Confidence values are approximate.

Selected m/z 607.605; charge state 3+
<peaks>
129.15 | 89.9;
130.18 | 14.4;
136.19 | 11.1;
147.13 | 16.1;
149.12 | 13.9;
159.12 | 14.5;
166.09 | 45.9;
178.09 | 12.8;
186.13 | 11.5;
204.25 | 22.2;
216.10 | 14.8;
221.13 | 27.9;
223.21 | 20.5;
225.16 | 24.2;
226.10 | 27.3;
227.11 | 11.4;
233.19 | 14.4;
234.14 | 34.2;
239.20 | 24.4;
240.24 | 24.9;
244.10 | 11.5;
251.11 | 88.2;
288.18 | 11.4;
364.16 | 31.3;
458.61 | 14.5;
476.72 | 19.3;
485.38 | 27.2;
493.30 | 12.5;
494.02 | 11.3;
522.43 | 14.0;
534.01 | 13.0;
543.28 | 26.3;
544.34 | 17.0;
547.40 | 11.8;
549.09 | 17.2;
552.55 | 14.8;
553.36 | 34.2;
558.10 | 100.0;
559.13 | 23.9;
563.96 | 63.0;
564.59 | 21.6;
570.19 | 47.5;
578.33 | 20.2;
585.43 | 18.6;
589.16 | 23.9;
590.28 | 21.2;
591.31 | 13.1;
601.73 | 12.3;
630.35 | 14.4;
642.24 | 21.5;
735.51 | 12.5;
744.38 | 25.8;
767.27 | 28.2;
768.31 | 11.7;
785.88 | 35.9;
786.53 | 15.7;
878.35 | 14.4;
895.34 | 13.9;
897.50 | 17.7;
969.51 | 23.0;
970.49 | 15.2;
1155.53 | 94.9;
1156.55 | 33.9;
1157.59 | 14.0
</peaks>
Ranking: {"IHTGEKPYQC[Carbamidomethyl]NEC[Carbamidomethyl]GK": "more likely than not, 80%", "LHTGEKPYQC[Carbamidomethyl]NEC[Carbamidomethyl]GK": "less likely, 15%"}
Mass alone cannot separate the I and L versions.
Precursor neutral mass: 1819.793 Da
Peak labels (top candidate):
129.15: y1-H2O
136.19: immonium Y
147.13: y1
186.13: y2-H2O
204.25: y2
223.21: a2
233.19: b2-H2O
251.11: b2
364.16: y3
493.30: y4
570.19: y14+++
578.33: y9++
601.73: precursor-H2O+++
642.24: y10++
735.51: y12++
767.27: y6
768.31: y6 13C
785.88: y13++
878.35: y7-NH3
895.34: y7
1155.53: y9
1156.55: y9 13C

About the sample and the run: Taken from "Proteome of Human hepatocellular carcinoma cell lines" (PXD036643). Taxon: Homo sapiens. Sample conditions: run type: fraction series; strain: HCCLM3; material: cultured cells; health: hepatocellular carcinoma; medium: DMEM with 10% fetal bovine serum; extract: whole-cell lysate tryptic peptides, high-pH reversed-phase fractionated; fraction: 2. Enzymatic digestion was performed using trypsin. Fragmentation was carried out by HCD, with Q Exactive HF as the instrument. Low-resolution MS/MS; allow 0.5 m/z on fragment masses.